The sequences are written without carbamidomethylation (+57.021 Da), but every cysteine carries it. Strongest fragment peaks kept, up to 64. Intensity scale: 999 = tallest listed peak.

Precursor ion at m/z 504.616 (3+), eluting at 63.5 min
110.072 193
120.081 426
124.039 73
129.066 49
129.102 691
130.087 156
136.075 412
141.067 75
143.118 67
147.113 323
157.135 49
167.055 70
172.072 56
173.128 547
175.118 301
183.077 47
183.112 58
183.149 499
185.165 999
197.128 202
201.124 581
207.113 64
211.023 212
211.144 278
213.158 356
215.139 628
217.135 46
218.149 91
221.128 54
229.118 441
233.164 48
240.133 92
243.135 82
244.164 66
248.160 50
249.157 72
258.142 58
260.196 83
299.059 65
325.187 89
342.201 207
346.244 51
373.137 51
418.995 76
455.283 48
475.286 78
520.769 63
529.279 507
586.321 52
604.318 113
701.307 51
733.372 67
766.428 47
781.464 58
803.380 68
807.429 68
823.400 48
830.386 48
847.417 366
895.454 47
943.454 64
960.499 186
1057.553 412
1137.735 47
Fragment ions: 129.10 y1-H2O; 130.09 y1-NH3; 147.11 y1; 183.15 internal-LP-CO; 185.17 a2; 201.12 y2-NH3; 211.14 internal-LP; 213.16 b2; 215.14 internal-EL-CO; 218.15 y2; 229.12 internal-VE; 240.13 internal-EK-H2O; 243.14 internal-EL; 258.14 internal-EK; 325.19 internal-PLN; 342.20 b3; 346.24 y3; 373.14 internal-NEE; 455.28 b4; 475.29 y4; 520.77 y9-NH3++; 529.28 y9++; 586.32 y5-H2O; 733.37 y6; 830.39 y7-NH3; 847.42 y7; 960.50 y8; 1057.55 y9
Call: IVELPLNEEEKAK
Confidence in the match: firm, 99%
Modifications: none | Chemical formula: C67H114N16O23 | Calculated mass: 1510.8243 Da | Intensity explained: 65% | Neutral mass: 1510.826 Da | Stretches of unproven order: I1-V2

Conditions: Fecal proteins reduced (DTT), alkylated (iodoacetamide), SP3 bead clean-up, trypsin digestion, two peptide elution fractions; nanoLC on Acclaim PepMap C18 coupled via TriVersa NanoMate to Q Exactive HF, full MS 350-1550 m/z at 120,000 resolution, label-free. Sample conditions: organism: human gut metagenome; material: feces. Proteins were subjected to digestion with trypsin. The measurements were made on Q Exactive HF.